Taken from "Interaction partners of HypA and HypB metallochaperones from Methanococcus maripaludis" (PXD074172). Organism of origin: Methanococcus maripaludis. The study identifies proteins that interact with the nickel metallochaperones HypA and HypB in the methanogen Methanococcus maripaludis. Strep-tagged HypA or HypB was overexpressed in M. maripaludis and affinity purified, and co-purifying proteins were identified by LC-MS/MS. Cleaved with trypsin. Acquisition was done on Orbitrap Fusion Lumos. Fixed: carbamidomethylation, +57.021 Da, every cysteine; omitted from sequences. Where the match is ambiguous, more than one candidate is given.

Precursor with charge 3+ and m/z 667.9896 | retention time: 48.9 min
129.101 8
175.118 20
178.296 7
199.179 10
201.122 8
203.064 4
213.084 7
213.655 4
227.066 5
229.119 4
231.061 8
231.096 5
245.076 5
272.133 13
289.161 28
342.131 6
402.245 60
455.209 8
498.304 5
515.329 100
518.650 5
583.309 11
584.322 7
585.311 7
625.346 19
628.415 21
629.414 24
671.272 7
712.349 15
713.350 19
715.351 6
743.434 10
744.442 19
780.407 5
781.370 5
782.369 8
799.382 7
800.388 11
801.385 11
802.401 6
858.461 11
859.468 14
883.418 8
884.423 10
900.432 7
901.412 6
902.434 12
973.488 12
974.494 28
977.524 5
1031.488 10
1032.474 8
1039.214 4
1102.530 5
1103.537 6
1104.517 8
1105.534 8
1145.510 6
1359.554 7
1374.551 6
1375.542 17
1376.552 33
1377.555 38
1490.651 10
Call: KPDELESTEDDDILINR (99%)
Modified residues: none | Mass error: -3.4 ppm | Measured neutral mass: 2000.947 Da | Order not shown by the fragments: K1-L5
Ions assigned:
129.101 8 none
175.118 20 y1
178.296 7 none
199.179 10 none
201.122 8 int. DI-CO
203.064 4 int. DD-CO
213.084 7 int. PD
213.655 4 none
227.066 5 int. DE-H2O
229.119 4 int. DI
231.061 8 int. DD
231.096 5 int. TE
245.076 5 int. DE
272.133 13 y2-NH3
289.161 28 y2
342.131 6 int. PDE
402.245 60 y3
455.209 8 int. PDEL
498.304 5 y4-NH3
515.329 100 y4
518.650 5 none
583.309 11 b5
584.322 7 none
585.311 7 none
625.346 19 none
628.415 21 y5
629.414 24 none
671.272 7 none
712.349 15 b6
713.350 19 none
715.351 6 none
743.434 10 y6
744.442 19 none
780.407 5 none
781.370 5 b7-H2O
782.369 8 none
799.382 7 b7
800.388 11 none
801.385 11 none
802.401 6 none
858.461 11 y7
859.468 14 none
883.418 8 none
884.423 10 none
900.432 7 b8
901.412 6 none
902.434 12 none
973.488 12 y8
974.494 28 none
977.524 5 none
1031.488 10 none
1032.474 8 none
1039.214 4 none
1102.530 5 y9
1103.537 6 y9 M+1
1104.517 8 none
1105.534 8 none
1145.510 6 none
1359.554 7 none
1374.551 6 b12
1375.542 17 none
1376.552 33 none
1377.555 38 none
1490.651 10 none